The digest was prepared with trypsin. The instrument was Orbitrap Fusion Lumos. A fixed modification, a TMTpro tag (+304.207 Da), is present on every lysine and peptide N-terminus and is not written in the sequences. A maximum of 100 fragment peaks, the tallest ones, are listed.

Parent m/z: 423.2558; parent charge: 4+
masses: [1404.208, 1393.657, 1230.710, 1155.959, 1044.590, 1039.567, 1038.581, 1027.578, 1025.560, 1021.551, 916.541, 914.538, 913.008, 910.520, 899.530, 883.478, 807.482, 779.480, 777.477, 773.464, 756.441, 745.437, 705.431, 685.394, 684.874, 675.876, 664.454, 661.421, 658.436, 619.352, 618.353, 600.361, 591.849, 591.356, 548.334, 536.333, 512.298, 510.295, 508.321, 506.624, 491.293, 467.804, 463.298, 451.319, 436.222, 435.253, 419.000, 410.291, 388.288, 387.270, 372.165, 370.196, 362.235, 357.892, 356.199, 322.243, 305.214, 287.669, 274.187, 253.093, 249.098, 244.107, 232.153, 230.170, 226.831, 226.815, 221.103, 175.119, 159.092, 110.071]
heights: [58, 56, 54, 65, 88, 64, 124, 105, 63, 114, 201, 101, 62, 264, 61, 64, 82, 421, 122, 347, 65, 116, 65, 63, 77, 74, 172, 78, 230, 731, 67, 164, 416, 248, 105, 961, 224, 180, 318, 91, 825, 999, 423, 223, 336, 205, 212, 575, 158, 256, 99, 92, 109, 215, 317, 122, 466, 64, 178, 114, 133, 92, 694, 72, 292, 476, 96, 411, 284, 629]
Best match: WQHDKIVR
Probability correct: 0.99
Other contenders: n/a
Mass error: -1.8 ppm
Matched intensity: 56%
Cleavages seen: 7 of 7
Neutral mass: 1688.994 Da
Residues whose order the peaks leave open: none
Assigned peaks:
mz,ion
110.071,H immonium
159.092,W immonium
175.119,y1
253.093,int HD
274.187,y2
305.214,whole tag
357.892,y6^3
370.196,b3-NH3^2
387.270,y3
410.291,y4^2
419.000,precursor-NH3^4
435.253,b5^3
436.222,b4^2
463.298,a1
467.804,y5^2
491.293,b1
536.333,y6^2
548.334,int DK
591.356,a2
591.849,y7-NH3^2
600.361,y7^2
619.352,b2
661.421,int DKI
685.394,int HDK